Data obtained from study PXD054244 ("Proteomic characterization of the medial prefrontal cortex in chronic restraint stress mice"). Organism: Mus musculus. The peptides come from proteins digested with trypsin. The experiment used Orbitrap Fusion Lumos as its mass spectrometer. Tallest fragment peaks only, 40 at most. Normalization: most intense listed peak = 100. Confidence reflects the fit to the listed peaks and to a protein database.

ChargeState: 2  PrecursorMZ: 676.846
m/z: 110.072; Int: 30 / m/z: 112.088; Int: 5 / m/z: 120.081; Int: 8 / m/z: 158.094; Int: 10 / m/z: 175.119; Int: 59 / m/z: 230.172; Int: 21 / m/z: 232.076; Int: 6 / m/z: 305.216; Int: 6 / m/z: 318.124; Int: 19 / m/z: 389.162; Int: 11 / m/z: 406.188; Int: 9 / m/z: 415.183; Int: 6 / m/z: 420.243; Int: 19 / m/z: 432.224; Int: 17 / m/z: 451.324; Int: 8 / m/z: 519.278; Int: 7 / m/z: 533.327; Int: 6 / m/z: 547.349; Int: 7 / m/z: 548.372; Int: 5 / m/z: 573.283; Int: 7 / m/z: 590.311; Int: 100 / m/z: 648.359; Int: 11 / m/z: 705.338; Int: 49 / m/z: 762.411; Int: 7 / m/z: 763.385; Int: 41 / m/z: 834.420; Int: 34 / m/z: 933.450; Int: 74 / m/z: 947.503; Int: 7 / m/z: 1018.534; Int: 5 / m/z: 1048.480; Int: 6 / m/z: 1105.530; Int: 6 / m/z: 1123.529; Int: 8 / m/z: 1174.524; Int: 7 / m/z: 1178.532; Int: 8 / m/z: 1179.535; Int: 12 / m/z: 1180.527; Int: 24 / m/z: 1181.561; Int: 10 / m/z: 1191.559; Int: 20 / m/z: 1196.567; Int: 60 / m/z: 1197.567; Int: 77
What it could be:
* [+304.2071]-DLDDALAC[+57.0215]R - 99%
Modified residues: a TMTpro tag on the N-terminus and carbamidomethylation on C8
Formula: C49[13C]7H94N14[15N]2O20S
Calculated mass: 1351.6727 Da
Cleavages seen: 8 of 8
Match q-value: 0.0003
Protein match: DIS3-like exonuclease 2 (Dis3l2, Q8CI75)
Protein's organism: Mus musculus
Labelled peaks:
m/z: 110.072; Int: 30 ? / m/z: 112.088; Int: 5 immonium R-NH3 / m/z: 120.081; Int: 8 ? / m/z: 158.094; Int: 10 y1-NH3 / m/z: 175.119; Int: 59 y1 / m/z: 230.172; Int: 21 ? / m/z: 232.076; Int: 6 int AC[+57.0215] / m/z: 305.216; Int: 6 whole tag / m/z: 318.124; Int: 19 y2-NH3 / m/z: 389.162; Int: 11 y3-NH3 / m/z: 406.188; Int: 9 y3 / m/z: 415.183; Int: 6 int LDDA / m/z: 420.243; Int: 19 b1 / m/z: 432.224; Int: 17 ? / m/z: 451.324; Int: 8 ? / m/z: 519.278; Int: 7 y4 / m/z: 533.327; Int: 6 b2 / m/z: 547.349; Int: 7 ? / m/z: 548.372; Int: 5 ? / m/z: 573.283; Int: 7 y5-NH3 / m/z: 590.311; Int: 100 y5 / m/z: 648.359; Int: 11 b3 / m/z: 705.338; Int: 49 y6 / m/z: 762.411; Int: 7 ? / m/z: 763.385; Int: 41 b4 / m/z: 834.420; Int: 34 b5 / m/z: 933.450; Int: 74 y8 / m/z: 947.503; Int: 7 b6 / m/z: 1018.534; Int: 5 b7 / m/z: 1048.480; Int: 6 ? / m/z: 1105.530; Int: 6 ? / m/z: 1123.529; Int: 8 ? / m/z: 1174.524; Int: 7 ? / m/z: 1178.532; Int: 8 ? / m/z: 1179.535; Int: 12 ? / m/z: 1180.527; Int: 24 ? / m/z: 1181.561; Int: 10 ? / m/z: 1191.559; Int: 20 ? / m/z: 1196.567; Int: 60 ? / m/z: 1197.567; Int: 77 ?